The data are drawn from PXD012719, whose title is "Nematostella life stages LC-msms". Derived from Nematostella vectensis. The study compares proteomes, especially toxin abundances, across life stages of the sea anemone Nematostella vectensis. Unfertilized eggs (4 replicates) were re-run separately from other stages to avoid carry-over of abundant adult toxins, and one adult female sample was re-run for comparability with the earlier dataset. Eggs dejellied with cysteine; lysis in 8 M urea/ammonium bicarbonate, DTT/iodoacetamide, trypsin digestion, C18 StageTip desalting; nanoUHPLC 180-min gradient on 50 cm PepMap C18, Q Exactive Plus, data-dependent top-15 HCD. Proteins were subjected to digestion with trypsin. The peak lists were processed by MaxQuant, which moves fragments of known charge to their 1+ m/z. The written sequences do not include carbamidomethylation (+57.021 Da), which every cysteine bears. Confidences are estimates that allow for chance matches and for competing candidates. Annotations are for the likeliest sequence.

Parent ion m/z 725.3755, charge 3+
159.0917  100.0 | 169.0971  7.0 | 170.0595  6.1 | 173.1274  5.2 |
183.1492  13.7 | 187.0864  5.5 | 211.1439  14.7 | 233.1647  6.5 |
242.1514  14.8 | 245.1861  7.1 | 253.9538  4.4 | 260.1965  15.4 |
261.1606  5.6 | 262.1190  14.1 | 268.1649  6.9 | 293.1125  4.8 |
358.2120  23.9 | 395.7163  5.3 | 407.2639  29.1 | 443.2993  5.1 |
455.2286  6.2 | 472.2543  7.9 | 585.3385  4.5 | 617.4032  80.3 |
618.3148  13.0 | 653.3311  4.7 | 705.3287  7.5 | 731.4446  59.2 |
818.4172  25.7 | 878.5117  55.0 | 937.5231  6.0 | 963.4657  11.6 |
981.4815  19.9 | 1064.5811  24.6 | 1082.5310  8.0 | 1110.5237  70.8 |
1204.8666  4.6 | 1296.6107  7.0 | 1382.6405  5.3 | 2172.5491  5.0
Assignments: 260.1965 = y2+ +LK; 407.2639 = y3+ +F; 617.4032 = y5+ +PL; 731.4446 = y6+ +N; 878.5117 = y7+ +F; 1064.5811 = y8+ +W; 705.3287 = b6+; 818.4172 = b7+ +L; 981.4815 = b8+ +Y; 1110.5237 = b9+ +E; 1296.6107 = b10+ +W; 187.0864 = b2-H2O+; 963.4657 = b8-H2O+; 1082.5310 = a9+; 183.1492 = internal-PL-CO; 211.1439 = internal-PL; 233.1647 = internal-LF-CO; 261.1606 = internal-LF; 262.1190 = internal-FN; 293.1125 = internal-YE; 358.2120 = internal-PLF; 472.2543 = internal-FNPL; 159.0917 = imm W
Possible peptides:
* FGLYHSLYEWFNPLFLK (prob. 99%)
PTMs: none
Theoretical neutral mass: 2173.1037 Da
Precursor mass error: +0.5 ppm
Bond coverage: 9 of 16
Protein: alpha-L-fucosidase (NEMVEDRAFT_v1g158453, A7RGT0)
Location: 165-181
Taxon: Nematostella vectensis
Observed mass: 2173.105 Da